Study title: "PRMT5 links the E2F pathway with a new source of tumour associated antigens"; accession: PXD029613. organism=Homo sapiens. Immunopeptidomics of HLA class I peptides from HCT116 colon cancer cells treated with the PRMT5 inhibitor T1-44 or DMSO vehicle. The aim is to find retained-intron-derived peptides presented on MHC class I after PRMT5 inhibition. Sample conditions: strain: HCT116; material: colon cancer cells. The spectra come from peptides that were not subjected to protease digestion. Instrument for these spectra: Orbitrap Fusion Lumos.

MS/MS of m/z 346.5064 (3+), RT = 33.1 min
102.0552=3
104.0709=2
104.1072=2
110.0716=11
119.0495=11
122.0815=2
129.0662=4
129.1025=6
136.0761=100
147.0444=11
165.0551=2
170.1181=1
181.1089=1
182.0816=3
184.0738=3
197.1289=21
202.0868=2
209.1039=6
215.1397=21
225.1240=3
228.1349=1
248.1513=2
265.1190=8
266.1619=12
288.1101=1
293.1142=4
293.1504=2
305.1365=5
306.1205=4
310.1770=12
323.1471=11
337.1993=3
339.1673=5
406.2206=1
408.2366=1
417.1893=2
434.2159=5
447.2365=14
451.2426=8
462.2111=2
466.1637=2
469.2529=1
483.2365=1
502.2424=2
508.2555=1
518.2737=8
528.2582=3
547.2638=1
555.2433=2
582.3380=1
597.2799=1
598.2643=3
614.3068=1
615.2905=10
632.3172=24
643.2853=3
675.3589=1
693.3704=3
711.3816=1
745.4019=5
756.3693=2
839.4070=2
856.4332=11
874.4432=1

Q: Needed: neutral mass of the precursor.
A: The m/z less the proton mass (1.00728), all multiplied by 3, is 1036.497 Da.

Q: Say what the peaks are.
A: 182.0816 is y1 +Y; 310.1770 is y2 +K; 447.2365 is y3 +H; 518.2737 is y4 +A; 632.3172 is y5 +N; 745.4019 is y6 +I; 874.4432 is y7 +E; 293.1142 is b2 +YE; 856.4332 is b7; 293.1504 is y2-NH3; 615.2905 is y5-NH3; 839.4070 is b7-NH3; 265.1190 is a2; 181.1089 is AH-CO internal; 209.1039 is AH internal; 228.1349 is IN internal; 266.1619 is HK internal; 323.1471 is NAH internal; 337.1993 is AHK internal; 451.2426 is NAHK internal; 102.0552 is imm. E; 110.0716 is imm. H; 136.0761 is imm. Y

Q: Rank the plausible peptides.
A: YEINAHKY (0.99)

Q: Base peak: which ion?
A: m/z: 136.0761 | Ion: imm. Y | Description: the immonium ion of tyrosine